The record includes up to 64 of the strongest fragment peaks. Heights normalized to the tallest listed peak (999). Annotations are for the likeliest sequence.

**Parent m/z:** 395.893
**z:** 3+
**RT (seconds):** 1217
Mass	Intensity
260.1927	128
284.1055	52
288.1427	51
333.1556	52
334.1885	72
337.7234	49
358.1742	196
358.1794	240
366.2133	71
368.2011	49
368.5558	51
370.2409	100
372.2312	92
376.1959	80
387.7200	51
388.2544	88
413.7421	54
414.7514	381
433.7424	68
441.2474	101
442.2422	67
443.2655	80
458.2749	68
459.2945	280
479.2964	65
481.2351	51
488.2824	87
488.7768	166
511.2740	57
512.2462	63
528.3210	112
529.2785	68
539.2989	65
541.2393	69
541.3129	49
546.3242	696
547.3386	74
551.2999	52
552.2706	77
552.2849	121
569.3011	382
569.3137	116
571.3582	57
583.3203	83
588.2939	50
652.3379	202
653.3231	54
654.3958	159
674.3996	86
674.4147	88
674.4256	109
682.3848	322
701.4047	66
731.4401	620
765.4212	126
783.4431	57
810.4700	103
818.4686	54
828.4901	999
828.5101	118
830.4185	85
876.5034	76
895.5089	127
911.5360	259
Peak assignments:
- 828.4901: y8
- 546.3242: y5
- 731.4401: y7
- 569.3011: PGKSAQ internal
- 414.7514: y8 2+
- 459.2945: y4
- 358.1794: b3
- 260.1927: y2
- 528.3210: y5-H2O
- 810.4700: y8-H2O
- 441.2474: PGKSA internal
- 674.4147: y6
- 388.2544: y3
- 512.2462: b5
- 511.2740: b10-H2O 2+
ID: PIM[Oxidation]PGKSAQIK
Conf.: near certain
Modified residues: oxidation on M3 | Theoretical neutral mass: 1184.6587 Da | Intensity explained: 49% | Precursor neutral mass: 1184.657 Da | Cleavage: one end was not made by the enzyme

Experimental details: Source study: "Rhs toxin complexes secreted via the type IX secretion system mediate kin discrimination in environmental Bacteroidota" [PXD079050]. The origin of the sample is Chryseobacterium nematophagum. Experimental condition: material: culture supernatant (secreted proteins); time: overnight culture; extract: TCA precipitation. The digesting enzyme was trypsin. Instrument for these spectra: timsTOF HT.